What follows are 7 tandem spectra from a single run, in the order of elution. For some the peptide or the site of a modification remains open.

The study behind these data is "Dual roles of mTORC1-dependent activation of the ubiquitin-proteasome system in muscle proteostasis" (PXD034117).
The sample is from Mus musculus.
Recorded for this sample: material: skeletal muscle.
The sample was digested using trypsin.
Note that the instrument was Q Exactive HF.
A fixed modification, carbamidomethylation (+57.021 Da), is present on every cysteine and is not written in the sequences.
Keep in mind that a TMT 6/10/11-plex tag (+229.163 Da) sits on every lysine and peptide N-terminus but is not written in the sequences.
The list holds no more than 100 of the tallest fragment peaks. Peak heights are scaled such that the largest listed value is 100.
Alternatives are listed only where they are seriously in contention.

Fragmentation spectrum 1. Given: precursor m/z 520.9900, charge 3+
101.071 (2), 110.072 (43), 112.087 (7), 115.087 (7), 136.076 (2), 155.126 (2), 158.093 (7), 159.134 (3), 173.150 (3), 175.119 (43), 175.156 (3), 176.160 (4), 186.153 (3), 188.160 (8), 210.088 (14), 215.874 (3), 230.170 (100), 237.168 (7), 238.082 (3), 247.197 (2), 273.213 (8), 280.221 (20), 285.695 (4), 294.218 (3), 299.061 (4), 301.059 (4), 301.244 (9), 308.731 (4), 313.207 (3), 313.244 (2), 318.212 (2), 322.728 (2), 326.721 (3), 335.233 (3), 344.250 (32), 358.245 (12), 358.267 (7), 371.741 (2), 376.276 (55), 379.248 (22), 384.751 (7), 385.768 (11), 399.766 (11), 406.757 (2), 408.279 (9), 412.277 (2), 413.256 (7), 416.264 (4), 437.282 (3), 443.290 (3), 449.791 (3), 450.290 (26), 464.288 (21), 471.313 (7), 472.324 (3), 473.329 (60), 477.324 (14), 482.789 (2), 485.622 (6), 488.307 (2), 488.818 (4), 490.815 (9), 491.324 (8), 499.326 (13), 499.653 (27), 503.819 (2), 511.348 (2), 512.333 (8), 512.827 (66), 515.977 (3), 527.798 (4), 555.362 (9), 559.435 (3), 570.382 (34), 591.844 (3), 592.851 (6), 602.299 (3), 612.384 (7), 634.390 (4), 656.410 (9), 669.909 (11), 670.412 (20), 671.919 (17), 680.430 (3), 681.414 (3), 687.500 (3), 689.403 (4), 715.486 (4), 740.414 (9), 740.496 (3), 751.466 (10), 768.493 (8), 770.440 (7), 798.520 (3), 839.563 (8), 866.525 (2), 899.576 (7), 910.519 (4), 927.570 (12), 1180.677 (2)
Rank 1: KGAM[Oxidation]EPPK
Confidence: fairly high, 90%
Theoretical neutral mass: 1559.9314 Da
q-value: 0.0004
Fragment ions:
376.276	y1
473.329	y2
237.168	y2^2+
570.382	y3
285.695	y3^2+
294.218	b1^2+
322.728	b2^2+
715.486	b3
358.245	b3^2+
358.267	y1-18
681.414	y4-18
910.519	y7-64
798.520	b4-64
927.570	b5-64
559.435	a1
499.653	precursor-64^3+
230.170	intact tag

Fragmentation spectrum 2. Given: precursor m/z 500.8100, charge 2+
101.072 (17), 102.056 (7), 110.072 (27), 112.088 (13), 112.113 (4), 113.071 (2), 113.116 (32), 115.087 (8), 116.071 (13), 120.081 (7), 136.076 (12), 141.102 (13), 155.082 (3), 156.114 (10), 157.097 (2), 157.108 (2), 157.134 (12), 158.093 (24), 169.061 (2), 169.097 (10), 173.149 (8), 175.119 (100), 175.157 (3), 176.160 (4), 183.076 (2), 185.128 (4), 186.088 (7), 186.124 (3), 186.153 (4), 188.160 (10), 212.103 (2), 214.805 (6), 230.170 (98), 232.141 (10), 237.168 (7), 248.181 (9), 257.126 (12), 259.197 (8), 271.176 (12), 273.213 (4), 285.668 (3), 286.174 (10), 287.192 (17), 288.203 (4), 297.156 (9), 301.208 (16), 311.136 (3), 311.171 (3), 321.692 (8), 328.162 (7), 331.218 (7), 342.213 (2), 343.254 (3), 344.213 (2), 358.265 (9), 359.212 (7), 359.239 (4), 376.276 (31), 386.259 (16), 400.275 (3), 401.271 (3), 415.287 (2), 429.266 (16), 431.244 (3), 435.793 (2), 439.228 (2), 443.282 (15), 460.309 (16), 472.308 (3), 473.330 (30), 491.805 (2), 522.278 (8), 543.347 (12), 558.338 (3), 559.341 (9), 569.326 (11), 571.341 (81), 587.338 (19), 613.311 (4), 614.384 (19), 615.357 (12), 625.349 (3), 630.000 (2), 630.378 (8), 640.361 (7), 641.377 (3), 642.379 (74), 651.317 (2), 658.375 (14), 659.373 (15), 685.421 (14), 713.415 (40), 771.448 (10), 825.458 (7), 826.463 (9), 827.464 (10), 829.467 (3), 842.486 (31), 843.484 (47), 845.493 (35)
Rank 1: GVGQAAIR
Confidence: high, 99%
Theoretical neutral mass: 999.6028 Da
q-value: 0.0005
Fragment ions:
175.119	y1
288.203	y2
359.239	y3
558.338	y5
615.357	y6
287.192	b1
386.259	b2
443.282	b3
571.341	b4
642.379	b5
713.415	b6
157.108	y1-18
158.093	y1-17
271.176	y2-17
342.213	y3-17
625.349	b5-17
259.197	a1
358.265	a2
415.287	a3
543.347	a4
614.384	a5
685.421	a6
491.805	precursor-18^2+
257.126	internal GQA
328.162	internal GQAA
101.072	Imm-Q
112.088	Imm-R-17
230.170	intact tag

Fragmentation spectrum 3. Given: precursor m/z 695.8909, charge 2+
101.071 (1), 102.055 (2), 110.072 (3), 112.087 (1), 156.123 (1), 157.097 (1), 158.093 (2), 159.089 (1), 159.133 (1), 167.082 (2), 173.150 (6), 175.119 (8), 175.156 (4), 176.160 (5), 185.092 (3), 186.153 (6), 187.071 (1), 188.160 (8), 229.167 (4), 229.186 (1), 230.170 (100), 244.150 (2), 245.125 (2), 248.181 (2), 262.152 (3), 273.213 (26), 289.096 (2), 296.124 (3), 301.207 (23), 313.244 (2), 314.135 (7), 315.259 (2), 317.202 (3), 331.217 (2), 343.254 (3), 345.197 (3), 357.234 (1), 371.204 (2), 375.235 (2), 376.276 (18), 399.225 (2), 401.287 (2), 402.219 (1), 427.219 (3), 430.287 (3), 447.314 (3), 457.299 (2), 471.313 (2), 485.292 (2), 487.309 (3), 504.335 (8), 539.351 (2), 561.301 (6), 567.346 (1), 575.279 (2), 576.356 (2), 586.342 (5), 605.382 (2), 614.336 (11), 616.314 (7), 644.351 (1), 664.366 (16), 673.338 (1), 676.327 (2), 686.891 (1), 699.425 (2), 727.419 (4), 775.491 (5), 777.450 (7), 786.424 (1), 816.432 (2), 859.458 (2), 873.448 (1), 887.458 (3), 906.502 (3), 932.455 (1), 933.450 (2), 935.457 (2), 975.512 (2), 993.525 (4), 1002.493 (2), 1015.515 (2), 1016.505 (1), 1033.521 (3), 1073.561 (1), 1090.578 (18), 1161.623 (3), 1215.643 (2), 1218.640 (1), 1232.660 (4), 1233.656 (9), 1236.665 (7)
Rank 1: APSEICQK
Confidence: fairly high, 90%
Theoretical neutral mass: 1389.7692 Da
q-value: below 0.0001
Fragment ions:
376.276	y1
504.335	y2
664.366	y3
777.450	y4
993.525	y6
1090.578	y7
301.207	b1
485.292	b3
614.336	b4
727.419	b5
887.458	b6
1015.515	b7
487.309	y2-17
975.512	y6-18
1073.561	y7-17
273.213	a1
457.299	a3
586.342	a4
699.425	a5
859.458	a6
686.891	precursor-18^2+
296.124	internal PSE-18
314.135	internal PSE
427.219	internal PSEI
101.071	Imm-Q
102.055	Imm-E
230.170	intact tag

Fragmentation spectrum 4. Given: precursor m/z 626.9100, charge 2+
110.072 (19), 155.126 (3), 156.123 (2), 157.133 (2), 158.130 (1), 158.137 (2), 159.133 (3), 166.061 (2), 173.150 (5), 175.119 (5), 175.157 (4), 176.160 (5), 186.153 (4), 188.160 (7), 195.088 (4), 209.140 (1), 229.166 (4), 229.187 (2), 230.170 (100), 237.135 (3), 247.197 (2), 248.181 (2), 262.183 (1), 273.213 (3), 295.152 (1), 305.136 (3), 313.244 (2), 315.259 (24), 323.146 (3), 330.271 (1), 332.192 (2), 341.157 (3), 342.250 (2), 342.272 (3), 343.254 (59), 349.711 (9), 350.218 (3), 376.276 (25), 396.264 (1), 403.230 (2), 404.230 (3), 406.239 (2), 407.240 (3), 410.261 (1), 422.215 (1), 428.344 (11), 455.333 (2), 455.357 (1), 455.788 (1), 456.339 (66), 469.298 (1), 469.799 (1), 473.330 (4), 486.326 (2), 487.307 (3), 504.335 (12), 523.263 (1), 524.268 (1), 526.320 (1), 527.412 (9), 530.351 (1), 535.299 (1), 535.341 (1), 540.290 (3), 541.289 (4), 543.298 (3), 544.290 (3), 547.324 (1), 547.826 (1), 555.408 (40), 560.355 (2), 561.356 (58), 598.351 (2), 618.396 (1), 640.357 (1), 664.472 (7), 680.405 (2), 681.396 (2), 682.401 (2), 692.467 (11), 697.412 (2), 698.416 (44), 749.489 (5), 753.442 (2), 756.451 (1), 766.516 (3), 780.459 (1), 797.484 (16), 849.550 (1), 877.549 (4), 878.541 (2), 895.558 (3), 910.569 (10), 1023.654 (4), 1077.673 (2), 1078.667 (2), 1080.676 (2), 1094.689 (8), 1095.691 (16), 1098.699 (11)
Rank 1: LLVHGQK
Confidence: fairly high, 90%
Theoretical neutral mass: 1251.8069 Da
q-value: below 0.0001
Fragment ions:
376.276	y1
504.335	y2
561.356	y3
698.416	y4
349.711	y4^2+
797.484	y5
910.569	y6
455.788	y6^2+
343.254	b1
456.339	b2
555.408	b3
692.467	b4
749.489	b5
877.549	b6
486.326	y2-18
487.307	y2-17
680.405	y4-18
681.396	y4-17
780.459	y5-17
315.259	a1
428.344	a2
527.412	a3
664.472	a4
849.550	a6
618.396	precursor-17^2+
195.088	internal HG
209.140	internal VH-28
237.135	internal VH
323.146	internal HGQ
350.218	internal LVH
407.240	internal LVHG
422.215	internal VHGQ
110.072	Imm-H
230.170	intact tag

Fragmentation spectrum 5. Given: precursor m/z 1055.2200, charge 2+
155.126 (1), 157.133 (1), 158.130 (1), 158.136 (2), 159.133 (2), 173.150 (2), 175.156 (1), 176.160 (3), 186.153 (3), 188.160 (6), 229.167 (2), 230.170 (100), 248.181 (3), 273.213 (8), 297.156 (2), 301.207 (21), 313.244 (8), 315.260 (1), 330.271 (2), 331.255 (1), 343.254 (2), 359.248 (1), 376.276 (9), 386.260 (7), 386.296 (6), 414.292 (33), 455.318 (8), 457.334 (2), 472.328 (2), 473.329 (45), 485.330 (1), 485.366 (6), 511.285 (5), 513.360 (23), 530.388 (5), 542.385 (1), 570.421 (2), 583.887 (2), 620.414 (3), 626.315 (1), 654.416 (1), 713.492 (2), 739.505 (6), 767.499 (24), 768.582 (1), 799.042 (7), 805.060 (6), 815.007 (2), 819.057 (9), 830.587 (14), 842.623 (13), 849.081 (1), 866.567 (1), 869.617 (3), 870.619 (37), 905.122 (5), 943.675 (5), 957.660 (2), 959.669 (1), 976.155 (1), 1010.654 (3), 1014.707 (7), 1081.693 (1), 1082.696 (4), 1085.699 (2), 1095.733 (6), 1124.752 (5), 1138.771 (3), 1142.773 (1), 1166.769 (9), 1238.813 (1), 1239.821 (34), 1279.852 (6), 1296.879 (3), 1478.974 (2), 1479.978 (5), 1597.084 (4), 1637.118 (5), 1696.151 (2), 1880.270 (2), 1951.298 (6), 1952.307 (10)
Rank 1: ALVKPQAIKPK
Confidence: high, 99%
Theoretical neutral mass: 2108.4221 Da
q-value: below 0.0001
Fragment ions:
376.276	y1
473.329	y2
830.587	y3
943.675	y4
1014.707	y5
1142.773	y6
1239.821	y7
620.414	y7^2+
1597.084	y8
799.042	y8^2+
1696.151	y9
905.122	y10^2+
301.207	b1
414.292	b2
513.360	b3
870.619	b4
1095.733	b6
1166.769	b7
583.887	b7^2+
1279.852	b8
1637.118	b9
819.057	b9^2+
359.248	y1-17
455.318	y2-18
273.213	a1
386.296	a2
485.366	a3
842.623	a4
1138.771	a7
297.156	internal PQA
457.334	internal VK
542.385	internal AIK
570.421	internal LVK
654.416	internal KPQA
767.499	internal PQAIK
230.170	intact tag

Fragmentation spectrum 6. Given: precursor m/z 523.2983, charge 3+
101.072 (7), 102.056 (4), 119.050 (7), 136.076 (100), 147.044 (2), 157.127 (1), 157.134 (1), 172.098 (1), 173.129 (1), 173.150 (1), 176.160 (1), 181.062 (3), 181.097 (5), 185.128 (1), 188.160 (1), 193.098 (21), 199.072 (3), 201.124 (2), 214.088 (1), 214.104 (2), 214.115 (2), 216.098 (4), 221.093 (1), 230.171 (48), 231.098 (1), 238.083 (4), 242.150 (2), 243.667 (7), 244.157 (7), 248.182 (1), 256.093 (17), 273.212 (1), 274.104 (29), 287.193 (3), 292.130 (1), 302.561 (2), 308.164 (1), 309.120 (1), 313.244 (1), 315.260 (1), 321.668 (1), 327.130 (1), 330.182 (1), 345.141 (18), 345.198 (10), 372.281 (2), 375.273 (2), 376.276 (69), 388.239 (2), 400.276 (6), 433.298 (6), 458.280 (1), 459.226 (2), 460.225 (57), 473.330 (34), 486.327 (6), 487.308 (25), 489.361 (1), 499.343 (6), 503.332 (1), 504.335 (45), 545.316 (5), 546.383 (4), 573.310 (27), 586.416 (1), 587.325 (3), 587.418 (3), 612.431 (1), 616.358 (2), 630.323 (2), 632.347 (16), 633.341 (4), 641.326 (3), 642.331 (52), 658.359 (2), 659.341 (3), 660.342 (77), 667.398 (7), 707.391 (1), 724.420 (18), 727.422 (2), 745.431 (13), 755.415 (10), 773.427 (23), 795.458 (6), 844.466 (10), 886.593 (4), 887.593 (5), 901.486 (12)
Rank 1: DDLSLAGYQK
Confidence: high, 99%
Theoretical neutral mass: 1566.8659 Da
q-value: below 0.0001
Fragment ions:
376.276	y1
504.335	y2
667.398	y3
724.420	y4
795.458	y5
345.198	b1
460.225	b2
573.310	b3
660.342	b4
773.427	b5
844.466	b6
901.486	b7
486.327	y2-18
487.308	y2-17
244.157	y2-17^2+
707.391	y4-17
642.331	b4-18
755.415	b5-18
545.316	a3
632.347	a4
745.431	a5
157.134	internal LA-28
173.129	internal LS-28
185.128	internal LA
193.098	internal GY-28
201.124	internal LS
221.093	internal GY
242.150	internal LAG
292.130	internal YQ
101.072	Imm-Q
136.076	Imm-Y
230.171	intact tag

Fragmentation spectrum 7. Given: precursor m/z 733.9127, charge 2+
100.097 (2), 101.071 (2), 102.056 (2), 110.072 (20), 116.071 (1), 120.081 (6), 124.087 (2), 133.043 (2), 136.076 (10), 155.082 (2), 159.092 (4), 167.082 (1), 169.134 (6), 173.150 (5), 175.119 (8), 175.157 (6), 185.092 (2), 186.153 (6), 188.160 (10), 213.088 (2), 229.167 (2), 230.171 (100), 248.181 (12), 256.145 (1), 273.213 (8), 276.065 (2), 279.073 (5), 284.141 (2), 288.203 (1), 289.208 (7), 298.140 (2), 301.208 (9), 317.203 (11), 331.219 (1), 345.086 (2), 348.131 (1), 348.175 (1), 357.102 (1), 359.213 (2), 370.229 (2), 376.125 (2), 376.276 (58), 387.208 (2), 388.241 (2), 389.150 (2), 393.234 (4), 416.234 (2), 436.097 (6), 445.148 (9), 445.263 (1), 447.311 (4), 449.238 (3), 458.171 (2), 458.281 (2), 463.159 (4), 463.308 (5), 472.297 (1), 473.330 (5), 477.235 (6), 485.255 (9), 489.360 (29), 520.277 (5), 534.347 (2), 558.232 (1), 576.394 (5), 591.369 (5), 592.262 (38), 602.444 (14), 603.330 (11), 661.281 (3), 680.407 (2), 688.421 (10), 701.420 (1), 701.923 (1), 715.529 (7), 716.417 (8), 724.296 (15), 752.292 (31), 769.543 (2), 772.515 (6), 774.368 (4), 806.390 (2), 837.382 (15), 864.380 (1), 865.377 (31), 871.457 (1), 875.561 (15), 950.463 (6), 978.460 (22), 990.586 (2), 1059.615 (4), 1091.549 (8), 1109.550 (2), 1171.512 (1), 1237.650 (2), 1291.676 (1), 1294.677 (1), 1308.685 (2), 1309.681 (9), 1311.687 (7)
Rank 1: DSCSWLLK
Confidence: medium, 80%
Fragment ions:
376.276	y1
489.360	y2
602.444	y3
875.561	y5
592.262	b3
865.377	b5
978.460	b6
1091.549	b7
661.281	b4-18
317.203	a1
837.382	a5
950.463	a6
387.208	internal SWL
133.043	Imm-C(cam)
159.092	Imm-W
230.171	intact tag
Likely co-fragmented peptide: SAASGIPYHSEVPVSLK [z=3] - b2 388.241, y3 576.394, b5 603.330, b6 716.417, y5 772.515